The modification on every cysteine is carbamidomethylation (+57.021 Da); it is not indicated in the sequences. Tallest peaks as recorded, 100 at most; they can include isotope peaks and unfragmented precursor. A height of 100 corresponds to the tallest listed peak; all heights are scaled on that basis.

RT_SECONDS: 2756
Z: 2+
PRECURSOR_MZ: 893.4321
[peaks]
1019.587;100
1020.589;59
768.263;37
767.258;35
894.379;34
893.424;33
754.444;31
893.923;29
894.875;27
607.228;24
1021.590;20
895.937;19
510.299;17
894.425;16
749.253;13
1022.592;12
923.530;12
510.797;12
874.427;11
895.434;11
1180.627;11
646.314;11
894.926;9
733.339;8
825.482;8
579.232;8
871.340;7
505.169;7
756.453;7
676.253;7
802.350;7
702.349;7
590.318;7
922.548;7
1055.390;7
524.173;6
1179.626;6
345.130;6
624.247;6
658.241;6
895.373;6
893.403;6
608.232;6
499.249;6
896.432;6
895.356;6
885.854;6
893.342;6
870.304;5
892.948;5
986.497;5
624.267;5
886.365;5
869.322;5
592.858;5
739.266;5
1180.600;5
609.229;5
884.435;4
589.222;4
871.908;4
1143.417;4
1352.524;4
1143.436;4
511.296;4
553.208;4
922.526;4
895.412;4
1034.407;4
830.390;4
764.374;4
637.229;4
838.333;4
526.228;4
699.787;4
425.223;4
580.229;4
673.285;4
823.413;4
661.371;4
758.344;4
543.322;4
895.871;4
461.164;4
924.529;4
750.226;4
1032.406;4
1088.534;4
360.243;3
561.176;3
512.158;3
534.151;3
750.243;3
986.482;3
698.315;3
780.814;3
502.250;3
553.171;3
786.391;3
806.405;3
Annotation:
754.44  y7
825.48  y8
922.55  y9
1019.59  y10
510.30  y10^2+
1179.63  y11
590.32  y11^2+
345.13  b3
607.23  b5
767.26  b6
1032.41  b9
589.22  b5-H2O
749.25  b6-H2O
750.24  b6-NH3
579.23  a5
739.27  a6
884.44  prec-H2O^2+
893.42  prec^2+
510.80  y10^2+ iso1
511.30  y10^2+ iso2
608.23  b5 iso1
609.23  b5 iso2
893.92  prec^2+ iso1
894.43  prec^2+ iso2
894.93  prec^2+ iso3
1020.59  y10 iso1
1021.59  y10 iso2
1022.59  y10 iso3
Leading candidate: SQEDFCPPAPNLALAR, high, 90%
Precursor mass error: -1.1 ppm
Matched intensity: 51%
Bond coverage: 6 of 15
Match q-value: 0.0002
Likely co-fragmented peptide: LDVGNFSWGSECCTR [z=2] - b5 499.25, b6 646.31, b7 733.34, y7 869.32, y8 1055.39

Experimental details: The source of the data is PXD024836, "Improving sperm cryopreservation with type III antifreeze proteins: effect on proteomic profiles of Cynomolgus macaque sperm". The sample: organism: Macaca fascicularis; material: sperm. Cleavage enzyme: trypsin. The spectra were recorded on timsTOF Pro.